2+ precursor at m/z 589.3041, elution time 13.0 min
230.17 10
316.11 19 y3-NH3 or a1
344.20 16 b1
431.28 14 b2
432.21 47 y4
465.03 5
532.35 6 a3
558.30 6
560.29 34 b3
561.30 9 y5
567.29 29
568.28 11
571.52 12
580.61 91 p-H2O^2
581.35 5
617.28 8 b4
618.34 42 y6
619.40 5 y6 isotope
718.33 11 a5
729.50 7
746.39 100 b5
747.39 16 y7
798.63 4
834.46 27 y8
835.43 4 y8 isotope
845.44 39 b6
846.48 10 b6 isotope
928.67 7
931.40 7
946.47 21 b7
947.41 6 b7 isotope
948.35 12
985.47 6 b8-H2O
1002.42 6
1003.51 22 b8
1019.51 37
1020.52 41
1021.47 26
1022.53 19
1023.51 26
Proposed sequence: (+229.16)-NSEGEVTGR
Assignment confidence: almost certain
Close rivals: none
Monoisotopic mass: 1176.5938 Da; Share of listed intensity explained: 67%; Backbone bonds with an ion: 8 of 8; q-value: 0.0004; From protein: Gamma-sarcoglycan (Sgcg, P82348); Residues: 117-125; Order not shown by the fragments: none

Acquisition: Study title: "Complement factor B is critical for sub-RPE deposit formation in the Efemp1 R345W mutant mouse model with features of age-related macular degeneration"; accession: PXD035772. Taxonomy: Mus musculus. Protein digestion was performed with trypsin. Fragment spectra were generated by CID and measured on Orbitrap Fusion Lumos. Fragment masses are of low resolution, good to about 0.5 m/z.